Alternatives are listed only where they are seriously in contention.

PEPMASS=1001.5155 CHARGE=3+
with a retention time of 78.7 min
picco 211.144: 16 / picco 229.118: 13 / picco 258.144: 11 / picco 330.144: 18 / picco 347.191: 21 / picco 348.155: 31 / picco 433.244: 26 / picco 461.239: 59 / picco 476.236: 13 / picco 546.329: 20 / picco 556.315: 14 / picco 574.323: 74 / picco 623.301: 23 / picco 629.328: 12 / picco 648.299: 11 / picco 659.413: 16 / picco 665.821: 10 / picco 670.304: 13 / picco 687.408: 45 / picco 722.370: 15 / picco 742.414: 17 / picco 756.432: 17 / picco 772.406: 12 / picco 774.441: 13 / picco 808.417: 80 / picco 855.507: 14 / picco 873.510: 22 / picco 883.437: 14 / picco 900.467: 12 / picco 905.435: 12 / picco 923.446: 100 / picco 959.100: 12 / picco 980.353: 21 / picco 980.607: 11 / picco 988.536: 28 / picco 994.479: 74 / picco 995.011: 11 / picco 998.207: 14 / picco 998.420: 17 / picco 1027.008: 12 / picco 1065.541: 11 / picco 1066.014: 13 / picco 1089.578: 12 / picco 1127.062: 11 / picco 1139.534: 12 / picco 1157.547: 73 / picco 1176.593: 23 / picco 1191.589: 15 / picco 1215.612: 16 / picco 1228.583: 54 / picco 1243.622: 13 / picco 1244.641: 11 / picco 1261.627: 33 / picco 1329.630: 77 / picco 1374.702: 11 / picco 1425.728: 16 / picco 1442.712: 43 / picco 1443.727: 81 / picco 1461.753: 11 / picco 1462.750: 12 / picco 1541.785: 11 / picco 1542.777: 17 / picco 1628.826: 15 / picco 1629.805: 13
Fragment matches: 923.446 [y8], 1443.727 [b14-H2O], 808.417 [y7], 1329.630 [y12], 994.479 [y9], 574.323 [b5], 1157.547 [y10], 461.239 [b4], 1228.583 [y11], 687.408 [b6], 1442.712 [y13], 1261.627 [b12], 348.155 [int(PSY)], 988.536 [b9], 433.244 [a4], 623.301 [y5], 873.510 [b8], 347.191 [y3], 546.329 [a5], 330.144 [int(PSY-H2O)], 1542.777 [y14 isotope], 756.432 [b7-H2O], 211.144 [b2], 659.413 [a6], 1628.826 [y15], 556.315 [b5-H2O], 855.507 [b8-H2O], 1243.622 [b12-H2O], 476.236 [y4], 774.441 [b7], 1139.534 [y10-H2O], 1462.750 [b14 isotope], 1089.578 [b10], 905.435 [y8-H2O], 1461.753 [b14], 1541.785 [y14], 258.144 [y2-H2O], 1374.702 [b13]
What it could be:
- IPSYLLSVDTDGLSVLTAYADGKFEAEK: 0.80
- PISYLLSVDTDGLSVLTAYADGKFEAEK: 0.20
Observed mass: 3001.525 Da

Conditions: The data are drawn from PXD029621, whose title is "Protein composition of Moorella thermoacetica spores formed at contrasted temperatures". The sample under study is from Moorella thermoacetica ATCC 39073. Conditions of this sample: strain: ATCC 39073; material: spores; treatment: sporulation at 55 °C; medium: meat liver agar; extract: total spore protein extract. Digestion: trypsin. Instrument: Exactive Plus; fragmentation: HCD.